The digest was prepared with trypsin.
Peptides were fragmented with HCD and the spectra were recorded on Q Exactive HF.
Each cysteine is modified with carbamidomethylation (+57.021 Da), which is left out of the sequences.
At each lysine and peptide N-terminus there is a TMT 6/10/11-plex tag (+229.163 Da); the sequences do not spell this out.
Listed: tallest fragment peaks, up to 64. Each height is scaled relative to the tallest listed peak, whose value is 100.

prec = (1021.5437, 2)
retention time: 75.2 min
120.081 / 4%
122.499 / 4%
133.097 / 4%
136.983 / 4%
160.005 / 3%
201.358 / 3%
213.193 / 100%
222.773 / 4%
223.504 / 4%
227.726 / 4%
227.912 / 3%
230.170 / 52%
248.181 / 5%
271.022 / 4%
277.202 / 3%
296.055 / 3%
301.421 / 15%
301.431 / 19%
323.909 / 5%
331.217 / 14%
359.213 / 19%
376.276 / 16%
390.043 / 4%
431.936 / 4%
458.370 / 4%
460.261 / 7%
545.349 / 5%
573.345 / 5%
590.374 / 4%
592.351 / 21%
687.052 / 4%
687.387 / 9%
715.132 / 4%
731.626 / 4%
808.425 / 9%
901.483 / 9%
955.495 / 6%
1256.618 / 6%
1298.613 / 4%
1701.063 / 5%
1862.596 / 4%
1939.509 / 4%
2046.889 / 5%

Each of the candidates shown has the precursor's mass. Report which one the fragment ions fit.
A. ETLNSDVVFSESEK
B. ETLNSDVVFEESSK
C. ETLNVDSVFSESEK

Answer: C
b and y ions that find a matching peak: 8 for A, 7 for B and 10 for C.

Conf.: secure, 99%
Fragment annotation:
  120.081 imm(F)
  230.170 tag ion
  331.217 a_1
  359.213 b_1
  376.276 y_1
  460.261 b_2
  545.349 a_3
  573.345 b_3
  592.351 y_3
  687.387 b_4
  808.425 y_5
  901.483 b_6
  955.495 y_6
  1256.618 y_9